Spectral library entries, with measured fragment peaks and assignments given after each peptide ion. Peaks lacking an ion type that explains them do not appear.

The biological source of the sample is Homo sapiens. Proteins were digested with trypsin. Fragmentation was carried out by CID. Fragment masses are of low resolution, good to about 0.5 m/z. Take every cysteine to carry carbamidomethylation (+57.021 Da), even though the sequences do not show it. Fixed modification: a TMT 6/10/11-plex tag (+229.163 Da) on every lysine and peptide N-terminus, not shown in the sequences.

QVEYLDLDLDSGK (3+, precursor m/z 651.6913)
376.23 <43> "y1"
377.14 <10> "y1 13C"
431.92 <13> "b5(2+) or y6(2+)"
433.21 <72> "y2"
434.16 <24> "y2 13C"
457.29 <13> "b2"
520.24 <38> "y3"
546.09 <39> "y8(2+) or b7(2+)"
586.23 <12> "b3"
603.52 <22> "b8(2+)"
617.22 <29> "y4-H2O"
635.28 <55> "y4"
636.32 <20> "y4 13C"
660.20 <24> "b9(2+)"
717.79 <19> "b10(2+)"
749.17 <23> "y11(2+) or b4"
761.31 <100> "b11(2+)"
862.33 <17> "b5"
863.39 <22> "y6"
977.42 <17> "b6"
1091.49 <8> "y8"
1205.53 <9> "b8"
Confidence: very high, 99%